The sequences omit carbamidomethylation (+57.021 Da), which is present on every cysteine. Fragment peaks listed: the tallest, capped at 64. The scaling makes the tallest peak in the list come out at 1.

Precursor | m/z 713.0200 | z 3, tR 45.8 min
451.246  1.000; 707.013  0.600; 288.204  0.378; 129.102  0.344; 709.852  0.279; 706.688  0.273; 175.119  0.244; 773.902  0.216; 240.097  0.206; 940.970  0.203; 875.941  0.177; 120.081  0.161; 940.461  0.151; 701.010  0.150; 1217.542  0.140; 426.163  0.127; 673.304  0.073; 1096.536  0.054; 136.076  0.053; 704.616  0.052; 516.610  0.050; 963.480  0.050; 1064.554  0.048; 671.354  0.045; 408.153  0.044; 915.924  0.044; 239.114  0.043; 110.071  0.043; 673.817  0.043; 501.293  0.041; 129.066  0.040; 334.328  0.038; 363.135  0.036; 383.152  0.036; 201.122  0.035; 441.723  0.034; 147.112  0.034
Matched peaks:
  175.119 y1
  288.204 y2
  451.246 y7(2+)
  709.852 y12(2+)
  773.902 y13(2+)
  875.941 y15(2+)
  940.461 y16(2+)
  1096.536 y9-NH3
  239.114 b2-H2O
  240.097 b2-NH3
  426.163 b4-NH3
  1217.542 b11-H2O
  915.924 b16-H2O(2+)
  706.688 prec-H2O(3+)
  707.013 prec-NH3(3+)
  120.081 imm F
  940.970 y16(2+) isotope
Proposed peptides:
  QQEGFKGTFPDAREQEIR at M+1: 0.90
Modifications: none | Elemental formula: C92H142N28O31 | Theoretical neutral mass: 2135.0396 Da | Intensity explained: 77% | Bond coverage: 7 of 17 | Taxon: Homo sapiens

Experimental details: Sample species: Homo sapiens. Experimental condition: material: peripheral blood mononuclear cells; treatment: inflammatory stimulation plus dexamethasone; extract: nuclear proteins; method: Q Exactive LC-MS/MS. Proteolysis was carried out with trypsin. Ions fragmented via HCD.